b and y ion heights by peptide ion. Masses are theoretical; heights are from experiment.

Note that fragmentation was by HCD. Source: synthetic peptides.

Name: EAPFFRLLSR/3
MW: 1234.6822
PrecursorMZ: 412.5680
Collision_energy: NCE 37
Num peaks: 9
175.119 180 y1+
262.151 70 y2+
322.714 50 y5++
375.235 90 y3+
396.248 340 y6++
469.782 999 y7++
488.319 170 y4+
518.309 380 y8++
553.827 10 y9++

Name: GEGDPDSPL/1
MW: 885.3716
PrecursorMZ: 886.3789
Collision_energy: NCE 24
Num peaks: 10
229.155 60 y2+
316.187 50 y3+
359.120 40 b4+
456.173 40 b5+
528.266 500 y5+
571.199 100 b6+
643.293 30 y6+
658.231 999 b7+
700.315 50 y7+
755.284 60 b8+

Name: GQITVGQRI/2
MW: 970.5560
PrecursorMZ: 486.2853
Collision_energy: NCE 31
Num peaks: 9
186.087 809 b2+
288.203 20 y2+
299.171 70 b3+
400.219 30 b4+
416.262 30 y3+
473.283 500 y4+
572.352 380 y5+
673.399 999 y6+
786.483 559 y7+

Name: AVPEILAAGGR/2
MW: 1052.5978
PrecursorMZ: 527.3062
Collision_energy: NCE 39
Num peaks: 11
171.113 80 b2+
175.119 100 y1+
232.140 20 y2+
289.162 100 y3+
360.199 270 y4+
431.236 709 y5+
442.253 90 y9++
544.320 899 y6+
657.404 999 y7+
786.447 519 y8+
883.500 460 y9+

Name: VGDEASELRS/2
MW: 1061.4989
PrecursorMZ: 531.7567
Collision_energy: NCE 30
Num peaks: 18
157.097 270 b2+
262.151 90 y2+
272.124 360 b3+
375.235 200 y3+
401.167 130 b4+
453.712 20 y8++
472.204 80 b5+
479.235 60 b9++
482.223 10 y9++
504.278 170 y4+
559.236 20 b6+
591.310 879 y5+
662.347 849 y6+
688.278 10 b7+
791.389 350 y7+
801.362 20 b8+
906.416 440 y8+
963.438 999 y9+

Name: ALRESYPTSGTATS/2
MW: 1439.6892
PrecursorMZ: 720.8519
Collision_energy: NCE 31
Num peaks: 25
106.050 10 y1+
185.128 10 b2+
207.098 360 y2+
278.135 50 y3+
341.230 50 b3+
379.182 10 y4+
409.214 50 b7++
436.204 20 y5+
459.738 50 b8++
470.272 20 b4+
503.254 40 b9++
531.764 60 b10++
557.304 100 b5+
582.288 160 b11++
617.807 70 b12++
668.331 130 b13++
720.367 999 b6+
817.420 30 b7+
884.400 20 y9+
918.468 270 b8+
1005.500 160 b9+
1062.521 160 b10+
1163.569 200 b11+
1234.606 310 b12+
1256.575 10 y12+

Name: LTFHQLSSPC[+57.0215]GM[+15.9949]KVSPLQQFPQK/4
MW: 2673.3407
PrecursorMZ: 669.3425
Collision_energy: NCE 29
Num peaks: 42
147.113 242 y1+
215.139 182 b2+
275.171 61 y2+
314.166 30 b5++
362.207 30 b3+
370.708 30 b6++
372.224 999 y3+
388.208 91 y6++
414.224 61 b7++
457.740 121 b8++
493.277 212 y8++
499.266 121 b4+
519.293 394 y4+
536.793 61 y9++
555.281 91 y14+++
586.282 30 b10++
587.632 818 y15+++
596.292 91 b16+++
616.643 61 y16+++
627.325 424 b5+
647.351 484 y5+
723.892 30 y12++
740.409 454 b6+
752.403 333 y13++
768.382 61 b20+++
775.410 545 y6+
801.892 151 b14++
827.441 303 b7+
832.418 303 y14++
845.408 303 b15++
854.426 121 y22+++
880.945 575 y15++
888.494 121 y7+
914.473 363 b8+
924.461 91 y16++
950.476 151 b17++
985.547 182 y8+
1014.506 30 b18++
1072.579 212 y9+
1088.548 61 y19++
1171.647 61 y10+
1228.578 30 b11+

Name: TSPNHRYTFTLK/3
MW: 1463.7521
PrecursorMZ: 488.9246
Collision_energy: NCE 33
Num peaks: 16
147.113 260 y1+
189.087 220 b2+
260.197 110 y2+
361.245 60 y3+
464.766 20 y7++
508.313 20 y4+
533.296 140 y8++
552.765 60 b9++
590.317 220 y9++
603.289 20 b10++
609.361 10 y5+
638.844 999 y10++
682.359 150 y11++
772.424 20 y6+
928.525 20 y7+
1065.584 20 y8+

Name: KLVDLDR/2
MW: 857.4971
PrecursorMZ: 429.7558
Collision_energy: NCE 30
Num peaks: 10
175.119 330 y1+
242.186 70 b2+
290.146 30 y2+
341.255 40 b3+
403.230 350 y3+
456.282 20 b4+
518.257 300 y4+
617.325 999 y5+
684.393 30 b6+
730.409 699 y6+

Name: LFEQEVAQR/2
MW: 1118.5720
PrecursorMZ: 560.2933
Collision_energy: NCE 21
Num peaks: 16
175.119 91 y1+
261.160 681 b2+
303.178 182 y2+
374.215 500 y3+
390.202 227 b3+
430.217 318 y7++
473.283 318 y4+
503.751 272 y8++
518.261 91 b4+
602.326 363 y5+
647.304 182 b5+
730.384 500 y6+
746.372 136 b6+
817.409 45 b7+
859.427 999 y7+
1006.495 91 y8+